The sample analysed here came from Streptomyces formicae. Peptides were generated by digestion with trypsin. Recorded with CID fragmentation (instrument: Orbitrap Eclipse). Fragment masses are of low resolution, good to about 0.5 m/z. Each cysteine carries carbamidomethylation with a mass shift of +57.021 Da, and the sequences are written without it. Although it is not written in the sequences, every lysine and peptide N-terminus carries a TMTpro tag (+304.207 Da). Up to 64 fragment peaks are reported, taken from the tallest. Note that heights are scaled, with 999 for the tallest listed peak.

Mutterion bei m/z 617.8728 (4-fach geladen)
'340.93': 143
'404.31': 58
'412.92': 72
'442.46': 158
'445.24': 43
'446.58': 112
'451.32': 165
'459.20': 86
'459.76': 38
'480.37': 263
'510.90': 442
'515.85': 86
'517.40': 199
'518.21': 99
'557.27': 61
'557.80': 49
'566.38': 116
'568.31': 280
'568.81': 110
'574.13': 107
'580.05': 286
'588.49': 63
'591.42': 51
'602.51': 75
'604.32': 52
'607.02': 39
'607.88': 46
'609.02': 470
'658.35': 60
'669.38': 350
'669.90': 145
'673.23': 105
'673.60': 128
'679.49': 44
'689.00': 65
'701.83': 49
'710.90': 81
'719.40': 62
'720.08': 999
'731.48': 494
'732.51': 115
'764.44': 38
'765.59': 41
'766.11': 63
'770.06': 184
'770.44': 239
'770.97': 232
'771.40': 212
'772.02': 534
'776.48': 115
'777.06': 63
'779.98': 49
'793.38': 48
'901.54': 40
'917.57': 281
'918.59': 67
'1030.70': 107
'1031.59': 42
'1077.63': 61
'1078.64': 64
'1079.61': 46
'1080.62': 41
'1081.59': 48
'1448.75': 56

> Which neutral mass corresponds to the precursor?
(m/z − 1.00728) × 4 = 2467.462 Da.

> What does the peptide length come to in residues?
Residue count: 13.

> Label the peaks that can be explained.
{"404.31": "b1", "442.46": "y2^2+", "451.32": "y1", "480.37": "y7^3+", "510.90": "y3^2+", "515.85": "b6^2+", "517.40": "b2", "566.38": "b7^2+", "568.31": "y4^2+", "580.05": "y9^3+", "588.49": "a3", "607.88": "b8-H2O^2+", "658.35": "b9-H2O^2+", "669.38": "y6^2+", "673.60": "b12^3+", "710.90": "y7-H2O^2+", "720.08": "y7^2+", "731.48": "b4", "732.51": "b4 isotope", "776.48": "y8^2+", "793.38": "b11^2+", "917.57": "b5", "918.59": "b5 isotope", "1030.70": "b6", "1031.59": "b6 isotope", "1448.75": "b10"}

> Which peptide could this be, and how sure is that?
1) VIVDWLTTTDHKK, very likely, 90%
2) IVVDWLTTTDHKK, long shot, 10%

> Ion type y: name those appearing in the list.
y1, y2, y3, y4, y6, y7, y8 and y9.

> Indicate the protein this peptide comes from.
Cytochrome c oxidase subunit 1 (KY5_1642, A0A291Q4G9), residues 36 to 48.